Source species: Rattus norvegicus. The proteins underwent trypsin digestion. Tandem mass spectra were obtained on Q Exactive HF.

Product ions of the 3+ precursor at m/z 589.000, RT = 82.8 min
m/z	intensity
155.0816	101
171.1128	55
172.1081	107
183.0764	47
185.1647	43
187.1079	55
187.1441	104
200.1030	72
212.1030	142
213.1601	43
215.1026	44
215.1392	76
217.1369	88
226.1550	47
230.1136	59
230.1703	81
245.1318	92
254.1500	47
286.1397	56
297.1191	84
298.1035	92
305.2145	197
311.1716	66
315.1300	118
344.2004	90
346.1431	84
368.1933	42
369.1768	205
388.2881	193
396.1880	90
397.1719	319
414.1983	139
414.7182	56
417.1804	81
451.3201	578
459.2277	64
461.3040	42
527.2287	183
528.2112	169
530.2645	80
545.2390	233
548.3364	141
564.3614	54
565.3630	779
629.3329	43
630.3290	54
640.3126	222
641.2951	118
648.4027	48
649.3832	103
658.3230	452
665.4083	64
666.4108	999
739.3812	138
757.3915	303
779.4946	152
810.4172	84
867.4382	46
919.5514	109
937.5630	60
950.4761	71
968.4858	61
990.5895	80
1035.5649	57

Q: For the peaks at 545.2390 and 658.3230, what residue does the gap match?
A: Delta = 113.0840; match: leucine or isoleucine (L/I) (residue mass 113.0841).

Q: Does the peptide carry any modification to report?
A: Yes, a TMTpro tag on K14.

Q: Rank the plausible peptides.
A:
1. QADVMIVAGTLTNK[TMTpro] (confidence 99%)

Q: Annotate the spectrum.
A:
ion	m/z
internal-VA	171.1128
a2	172.1081
b2-NH3	183.0764
internal-IV-CO	185.1647
internal-DV-CO	187.1079
internal-TL-CO	187.1441
b2	200.1030
internal-AGT-H2O	212.1030
internal-IV	213.1601
internal-DV	215.1026
internal-TL	215.1392
internal-MI-CO	217.1369
internal-AGT	230.1136
internal-MI	245.1318
internal-ADV	286.1397
b3-H2O	297.1191
b3-NH3	298.1035
whole tag	305.2145
b3	315.1300
internal-VMI	344.2004
internal-DVM	346.1431
b4-H2O	396.1880
b4-NH3	397.1719
b4	414.1983
internal-ADVM	417.1804
y1	451.3201
internal-DVMI	459.2277
b5-H2O	527.2287
b5-NH3	528.2112
b5	545.2390
y2-NH3	548.3364
y2	565.3630
a6	630.3290
b6-H2O	640.3126
b6-NH3	641.2951
y3-H2O	648.4027
y3-NH3	649.3832
b6	658.3230
y3	666.4108
b7-H2O	739.3812
b7	757.3915
y4	779.4946
b8-H2O	810.4172
b9-H2O	867.4382
y6-H2O	919.5514
y6	937.5630
b10-H2O	968.4858
y7-H2O	990.5895

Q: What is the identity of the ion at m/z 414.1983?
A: What appears at m/z 414.1983 is b4, namely the first 4 residues (QADV), charge 1+.